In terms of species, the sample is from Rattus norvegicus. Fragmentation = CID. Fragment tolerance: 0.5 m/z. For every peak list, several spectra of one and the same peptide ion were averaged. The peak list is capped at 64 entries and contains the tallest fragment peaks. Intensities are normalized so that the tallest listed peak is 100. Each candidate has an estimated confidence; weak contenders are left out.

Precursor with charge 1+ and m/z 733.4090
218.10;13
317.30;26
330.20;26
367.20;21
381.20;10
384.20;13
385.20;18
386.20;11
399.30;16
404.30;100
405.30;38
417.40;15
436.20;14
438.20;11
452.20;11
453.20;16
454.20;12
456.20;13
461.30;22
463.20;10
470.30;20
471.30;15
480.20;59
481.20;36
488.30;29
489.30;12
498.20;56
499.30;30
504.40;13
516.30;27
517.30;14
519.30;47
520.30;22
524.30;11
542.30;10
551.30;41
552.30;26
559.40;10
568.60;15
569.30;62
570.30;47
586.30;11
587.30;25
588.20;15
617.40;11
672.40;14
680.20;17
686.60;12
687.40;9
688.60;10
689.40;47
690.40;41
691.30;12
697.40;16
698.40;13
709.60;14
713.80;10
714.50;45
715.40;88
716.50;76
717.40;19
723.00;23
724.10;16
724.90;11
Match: TLDSVAK (near certain, 99%)
Theoretical neutral mass: 732.4018 Da; Backbone bonds with an ion: 5 of 6; Organism: Rattus norvegicus
Peaks accounted for: y2 (218.10), y3 (317.30), b3 (330.20), b4-H2O (399.30), y4 (404.30), y4 isotope (405.30), a5 (488.30), b5-H2O (498.20), b5 (516.30), y5 (519.30), y5 isotope (520.30), b6-H2O (569.30), b6 (587.30), precursor-H2O (715.40)